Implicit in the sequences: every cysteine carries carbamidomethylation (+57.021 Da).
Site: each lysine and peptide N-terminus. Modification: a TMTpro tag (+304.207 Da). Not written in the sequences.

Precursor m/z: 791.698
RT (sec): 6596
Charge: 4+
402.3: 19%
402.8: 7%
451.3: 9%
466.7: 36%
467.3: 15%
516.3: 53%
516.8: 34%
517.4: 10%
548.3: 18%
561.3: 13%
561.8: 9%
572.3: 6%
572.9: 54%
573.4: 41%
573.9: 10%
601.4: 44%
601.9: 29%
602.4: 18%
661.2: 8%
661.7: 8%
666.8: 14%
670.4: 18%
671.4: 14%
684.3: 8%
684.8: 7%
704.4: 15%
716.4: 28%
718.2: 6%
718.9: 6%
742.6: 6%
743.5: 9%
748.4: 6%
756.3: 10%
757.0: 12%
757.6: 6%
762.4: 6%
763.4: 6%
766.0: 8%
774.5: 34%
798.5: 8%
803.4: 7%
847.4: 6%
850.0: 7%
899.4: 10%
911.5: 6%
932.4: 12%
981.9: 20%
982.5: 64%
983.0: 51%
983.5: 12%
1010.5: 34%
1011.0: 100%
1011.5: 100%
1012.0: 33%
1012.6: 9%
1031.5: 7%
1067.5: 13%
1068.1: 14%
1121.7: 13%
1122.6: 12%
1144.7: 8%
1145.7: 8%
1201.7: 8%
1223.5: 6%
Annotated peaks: 561.3 [y10++]; 573.4 [y5]; 670.4 [y6]; 704.4 [b5]; 798.5 [y7]; 803.4 [b6]; 911.5 [y8]; 932.4 [b7]; 982.5 [y18++]; 1011.0 [y19++]; 1031.5 [b8]; 1067.5 [y20++]; 1121.7 [y10]; 1144.7 [b9]; 1201.7 [b10]
Suggested sequence: AVASAVEVLGPDAVADCLPLLQPLALTR
Match confidence: 90%
Alternatives: -
Mods: only the fixed ones | Chemical formula: C135[13C]7H240N34[15N]2O42S | Theoretical neutral mass: 3162.7647 Da | Bond coverage: 11 of 27 | Protein: Putative CONSERVED INTEGRAL MEMBRANE PROTEIN (KY5_5300c, A0A291QFI4) | Protein's organism: Streptomyces formicae | Measured neutral mass: 3162.763 Da

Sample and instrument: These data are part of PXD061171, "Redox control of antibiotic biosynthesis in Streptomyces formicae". Taxon: Streptomyces formicae. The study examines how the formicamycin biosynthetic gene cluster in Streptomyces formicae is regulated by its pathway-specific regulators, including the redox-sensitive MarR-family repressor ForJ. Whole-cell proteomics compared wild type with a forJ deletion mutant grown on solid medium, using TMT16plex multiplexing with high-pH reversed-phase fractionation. Experimental condition: material: whole-cell biomass; medium: SFM agar; time: 5 days growth. Proteolysis: trypsin. MS/MS on Orbitrap Eclipse, fragmentation by CID. Fragment m/z values are accurate only to about 0.5.